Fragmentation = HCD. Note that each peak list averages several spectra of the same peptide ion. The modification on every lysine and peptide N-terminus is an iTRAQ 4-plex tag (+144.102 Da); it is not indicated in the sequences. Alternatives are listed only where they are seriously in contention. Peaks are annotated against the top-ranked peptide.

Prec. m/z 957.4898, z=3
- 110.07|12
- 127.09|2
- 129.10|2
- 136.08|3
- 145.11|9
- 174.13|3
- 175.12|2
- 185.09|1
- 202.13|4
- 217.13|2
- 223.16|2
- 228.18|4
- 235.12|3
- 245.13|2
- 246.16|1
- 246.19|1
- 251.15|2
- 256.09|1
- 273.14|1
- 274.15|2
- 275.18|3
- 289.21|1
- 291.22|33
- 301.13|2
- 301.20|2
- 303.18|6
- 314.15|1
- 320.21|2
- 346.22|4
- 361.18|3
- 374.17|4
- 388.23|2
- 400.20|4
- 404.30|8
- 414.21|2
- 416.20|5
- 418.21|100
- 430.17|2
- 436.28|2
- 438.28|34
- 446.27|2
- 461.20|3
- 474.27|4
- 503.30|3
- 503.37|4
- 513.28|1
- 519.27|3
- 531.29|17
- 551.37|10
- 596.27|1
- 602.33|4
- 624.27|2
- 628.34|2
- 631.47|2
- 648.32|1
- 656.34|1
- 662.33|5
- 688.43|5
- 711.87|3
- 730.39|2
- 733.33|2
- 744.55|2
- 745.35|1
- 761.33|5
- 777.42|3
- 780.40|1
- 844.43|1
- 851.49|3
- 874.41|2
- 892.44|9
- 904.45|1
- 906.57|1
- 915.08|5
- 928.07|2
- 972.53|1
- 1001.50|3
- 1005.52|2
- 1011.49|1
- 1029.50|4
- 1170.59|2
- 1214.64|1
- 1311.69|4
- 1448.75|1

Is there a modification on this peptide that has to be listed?
No, none to report.

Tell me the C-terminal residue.
It is lysine (K).

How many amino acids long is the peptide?
20 amino acid residues.

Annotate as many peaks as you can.
y1 at 291.22, y2 at 438.28, y3 at 551.37, y4 at 688.43, y5 at 851.49, y8 at 1214.64, y9 at 1311.69, y10 at 1448.75, y16++ at 1170.59, b1 at 202.13, b2 at 303.18, b3 at 418.21, b4 at 531.29, b5 at 628.34, b7 at 904.45, b10++ at 711.87, b11++ at 780.40, b3-H2O at 400.20, b4-H2O at 513.28, a2 at 275.18, a4 at 503.30, int. PS at 185.09, int. PF-CO at 217.13, int. HI-CO at 223.16, int. HP at 235.12, int. PF at 245.13, int. HI at 251.15, int. YH-CO at 273.14, int. YH at 301.13, int. PFE at 374.17, int. KD at 388.23, int. YHI at 414.21, int. EYH at 430.17, int. PSFE at 461.20, int. MKD at 519.27, int. PSFEY at 624.27, int. EMKD at 648.32, int. MKDH at 656.34, int. PSFEYH at 761.33, int. PFEMK at 777.42, int. PFEMKD at 892.44, immonium H at 110.07, immonium Y at 136.08, whole tag at 145.11

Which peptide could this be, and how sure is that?
GTDIPFEMKDHPSFEYHIFK - very strong

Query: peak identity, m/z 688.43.
That peak, m/z 688.43, is y4: the last 4 residues (HIFK), charge 1+.

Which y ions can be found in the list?
y1, y2, y3, y4, y5, y8, y9, y10 and y16.

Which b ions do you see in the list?
b1, b2, b3, b4, b5, b7, b10 and b11.